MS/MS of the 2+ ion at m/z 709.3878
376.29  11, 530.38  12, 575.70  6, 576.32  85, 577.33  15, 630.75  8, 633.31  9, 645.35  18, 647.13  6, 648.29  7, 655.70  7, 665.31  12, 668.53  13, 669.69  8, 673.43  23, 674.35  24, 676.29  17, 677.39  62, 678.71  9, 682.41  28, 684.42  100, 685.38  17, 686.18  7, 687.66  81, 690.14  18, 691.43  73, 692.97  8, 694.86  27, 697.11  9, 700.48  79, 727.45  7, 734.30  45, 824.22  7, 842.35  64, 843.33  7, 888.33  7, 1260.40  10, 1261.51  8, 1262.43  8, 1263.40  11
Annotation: 684.42: y5, 576.32: b4, 700.48: precursor-H2O^2, 842.35: y7, 734.30: b6, 685.38: y5 M+1, 577.33: b4 M+1, 530.38: y3, 376.29: y1, 633.31: b5, 843.33: y7 M+1, 888.33: b8
Rank 1: [TMT6plex]-SGSDGTPGPGK[TMT6plex] (99%)
Calculated monoisotopic mass: 1416.7615 Da
Precursor mass error: -0.3 ppm
Bonds covered: 5 of 10
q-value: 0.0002
Protein: LIM domain-containing protein ajuba (AJUBA, Q96IF1)
Location: 25-35
Protein's organism: Homo sapiens
Observed mass: 1416.761 Da
Order not shown by the fragments: S1-D4, P7-G8, P9-G10

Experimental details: Origin (species): Homo sapiens. Conditions of this sample: run type: fraction series; material: hiPSC-derived pancreatic endocrine cells and adult pancreatic islets (mixed in TMT pool); extract: basic pH reversed-phase peptide fraction. Protease: trypsin. Fragmentation by CID; spectra measured on Orbitrap Fusion. MS2 resolution: low (0.5 m/z tolerance).